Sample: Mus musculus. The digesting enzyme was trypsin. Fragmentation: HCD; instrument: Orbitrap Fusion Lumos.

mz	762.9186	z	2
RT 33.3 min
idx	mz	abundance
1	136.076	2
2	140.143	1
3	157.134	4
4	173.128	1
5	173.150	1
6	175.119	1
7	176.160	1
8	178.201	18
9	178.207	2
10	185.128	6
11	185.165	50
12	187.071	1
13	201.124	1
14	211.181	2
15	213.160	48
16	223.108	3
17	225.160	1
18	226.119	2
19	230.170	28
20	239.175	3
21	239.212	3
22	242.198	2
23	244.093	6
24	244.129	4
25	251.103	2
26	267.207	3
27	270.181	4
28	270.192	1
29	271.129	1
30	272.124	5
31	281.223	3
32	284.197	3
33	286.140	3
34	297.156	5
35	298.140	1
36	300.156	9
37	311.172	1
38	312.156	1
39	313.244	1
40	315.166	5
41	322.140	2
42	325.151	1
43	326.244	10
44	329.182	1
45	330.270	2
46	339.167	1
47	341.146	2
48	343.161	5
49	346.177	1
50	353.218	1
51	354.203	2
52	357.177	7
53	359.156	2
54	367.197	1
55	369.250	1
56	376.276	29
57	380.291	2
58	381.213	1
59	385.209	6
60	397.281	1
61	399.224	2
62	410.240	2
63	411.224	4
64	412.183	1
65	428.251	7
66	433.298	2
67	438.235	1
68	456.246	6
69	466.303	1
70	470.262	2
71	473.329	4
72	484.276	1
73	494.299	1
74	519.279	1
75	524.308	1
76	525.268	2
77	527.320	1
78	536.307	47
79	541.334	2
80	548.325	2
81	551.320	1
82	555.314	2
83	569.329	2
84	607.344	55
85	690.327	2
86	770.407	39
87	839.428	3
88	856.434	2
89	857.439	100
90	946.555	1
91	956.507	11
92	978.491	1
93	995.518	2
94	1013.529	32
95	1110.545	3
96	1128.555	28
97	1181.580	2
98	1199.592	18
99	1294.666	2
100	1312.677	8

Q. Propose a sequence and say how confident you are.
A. LVLADGVSYAC[Carbamidomethyl]K[TMT6plex]
Reliability: high, 99%

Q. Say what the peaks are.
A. 376.28 (y(1)); 536.31 (y(2)); 607.34 (y(3)); 770.41 (y(4)); 857.44 (y(5)); 956.51 (y(6)); 1013.53 (y(7)); 1128.56 (y(8)); 1199.59 (y(9)); 1312.68 (y(10)); 213.16 (b(2)); 326.24 (b(3)); 397.28 (b(4)); 569.33 (b(6)); 519.28 (y(2)-NH3); 839.43 (y(5)-H2O); 995.52 (y(7)-H2O); 1110.55 (y(8)-H2O); 1181.58 (y(9)-H2O); 1294.67 (y(10)-H2O); 494.30 (b(5)-H2O); 551.32 (b(6)-H2O); 185.17 (a(2)); 541.33 (a(6)); 157.13 (internal LA-CO); 185.13 (internal LA); 187.07 (internal AD); 223.11 (internal SY-CO); 226.12 (internal GVS-H2O); 244.09 (internal ADG); 244.13 (internal GVS); 251.10 (internal SY); 272.12 (internal DGV); 284.20 (internal VLA); 300.16 (internal LAD); 322.14 (internal SYA); 343.16 (internal ADGV); 357.18 (internal LADG); 359.16 (internal DGVS); 399.22 (internal VLAD); 136.08 (Y immonium); 230.17 (tag ion)

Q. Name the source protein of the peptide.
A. Probable aminopeptidase NPEPL1 (Npepl1, Q6NSR8), residues 347 to 358.